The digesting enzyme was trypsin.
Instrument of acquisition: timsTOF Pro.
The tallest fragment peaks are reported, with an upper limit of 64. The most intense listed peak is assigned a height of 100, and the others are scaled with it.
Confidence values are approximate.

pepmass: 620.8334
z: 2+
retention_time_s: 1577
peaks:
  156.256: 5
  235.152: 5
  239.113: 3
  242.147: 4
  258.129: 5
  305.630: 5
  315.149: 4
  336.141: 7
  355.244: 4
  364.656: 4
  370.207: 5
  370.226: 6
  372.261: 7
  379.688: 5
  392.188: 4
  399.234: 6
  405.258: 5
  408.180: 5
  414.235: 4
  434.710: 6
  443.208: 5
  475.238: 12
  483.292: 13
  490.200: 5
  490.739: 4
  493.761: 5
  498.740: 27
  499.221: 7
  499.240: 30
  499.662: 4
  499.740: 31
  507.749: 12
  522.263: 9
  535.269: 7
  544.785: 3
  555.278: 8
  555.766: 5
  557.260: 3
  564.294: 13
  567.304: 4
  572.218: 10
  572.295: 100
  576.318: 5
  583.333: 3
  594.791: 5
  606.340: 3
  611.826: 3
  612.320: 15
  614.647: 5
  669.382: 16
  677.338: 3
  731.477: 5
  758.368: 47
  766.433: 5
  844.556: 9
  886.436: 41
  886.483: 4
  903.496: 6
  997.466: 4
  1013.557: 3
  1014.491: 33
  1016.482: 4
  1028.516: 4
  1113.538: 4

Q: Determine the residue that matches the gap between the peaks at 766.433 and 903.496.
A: The residue mass of histidine (H) is 137.059, which matches the gap of 137.063.

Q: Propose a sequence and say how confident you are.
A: IIQQWPHYR
Confidence in the match: high
Alternative assignments: none

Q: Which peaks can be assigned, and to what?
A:
572.295  y4
758.368  y5
886.436  y6
1014.491  y7
499.740  y7-NH3++ iso1
499.240  y7-NH3++
669.382  b5
612.320  precursor-NH3++
483.292  b4
564.294  y8++
507.749  y7++
475.238  y3
555.278  y4-NH3
903.496  b7
766.433  b6
443.208  int. QQW
370.207  int. IQQ
379.688  y5++
997.466  y7-NH3
611.826  precursor-H2O++

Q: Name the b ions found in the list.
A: b4, b5, b6 and b7.

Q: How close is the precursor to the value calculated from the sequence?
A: The mass error is +0.8 ppm, as the calculated m/z is 620.8329.

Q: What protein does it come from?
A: Peptidoglycan recognition protein 1 (PGLYRP1, Q8SPP7), residues 180 to 188.